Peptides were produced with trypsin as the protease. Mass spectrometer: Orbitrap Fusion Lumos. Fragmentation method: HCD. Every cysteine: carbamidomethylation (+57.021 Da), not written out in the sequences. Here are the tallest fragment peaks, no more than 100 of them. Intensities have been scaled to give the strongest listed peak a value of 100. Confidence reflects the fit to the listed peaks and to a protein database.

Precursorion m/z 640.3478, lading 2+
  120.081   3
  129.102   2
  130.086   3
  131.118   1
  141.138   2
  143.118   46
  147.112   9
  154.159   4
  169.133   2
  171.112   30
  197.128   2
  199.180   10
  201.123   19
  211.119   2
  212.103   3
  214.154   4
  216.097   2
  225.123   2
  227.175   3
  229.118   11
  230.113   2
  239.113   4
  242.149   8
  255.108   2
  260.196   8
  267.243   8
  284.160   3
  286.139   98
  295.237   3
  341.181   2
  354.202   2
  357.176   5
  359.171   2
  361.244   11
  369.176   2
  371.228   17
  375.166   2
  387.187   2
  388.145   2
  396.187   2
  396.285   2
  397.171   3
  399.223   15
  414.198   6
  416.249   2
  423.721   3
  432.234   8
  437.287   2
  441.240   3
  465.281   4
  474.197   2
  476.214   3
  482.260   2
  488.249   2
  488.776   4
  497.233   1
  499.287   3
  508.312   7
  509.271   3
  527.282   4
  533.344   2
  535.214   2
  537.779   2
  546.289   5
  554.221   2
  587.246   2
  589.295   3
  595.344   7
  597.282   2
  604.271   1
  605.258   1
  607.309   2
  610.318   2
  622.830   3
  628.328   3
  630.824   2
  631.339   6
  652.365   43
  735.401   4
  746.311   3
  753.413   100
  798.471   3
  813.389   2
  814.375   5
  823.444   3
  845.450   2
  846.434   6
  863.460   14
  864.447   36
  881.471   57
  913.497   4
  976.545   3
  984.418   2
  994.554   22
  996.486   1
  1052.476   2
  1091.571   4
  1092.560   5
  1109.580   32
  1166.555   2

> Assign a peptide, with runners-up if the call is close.
#1 GLDLQTGSFTLK | near certain

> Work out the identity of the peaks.
imm. F 120.081; y1-H2O 129.102; y1-NH3 130.086; a2 143.118; y1 147.112; b2 171.112; int(LD-CO) 201.123; int(QT-H2O) 212.103; int(LQ-CO) 214.154; int(LD) 229.118; int(QT) 230.113; int(LQ) 242.149; y2 260.196; b3 286.139; int(DLQ) 357.176; y3 361.244; a4 371.228; b4 399.223; y8-H2O 2+ 432.234; y8 2+ 441.240; y9-H2O 2+ 488.776; a5 499.287; y4 508.312; b5-H2O 509.271; b5 527.282; y10-H2O 2+ 546.289; y5 595.344; b6-H2O 610.318; b6 628.328; prec-H2O 2+ 631.339; y6 652.365; y7-H2O 735.401; y7 753.413; y8-H2O 863.460; y8-NH3 864.447; y8 881.471; y9-H2O 976.545; y9 994.554; y10-H2O 1091.571; y10-NH3 1092.560; y10 1109.580

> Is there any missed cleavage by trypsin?
No, none.

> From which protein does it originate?
Probable LRR receptor-like serine/threonine-protein kinase At1g53430 (At1g53430, C0LGG8), residues 649 to 660; number of other genes with the same peptide: 7.

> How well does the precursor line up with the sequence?
theoretical_mz=640.3483; error=-0.7 ppm.

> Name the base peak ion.
That's y7 at m/z 753.413, in other words the last 7 residues (TGSFTLK), charge 1+.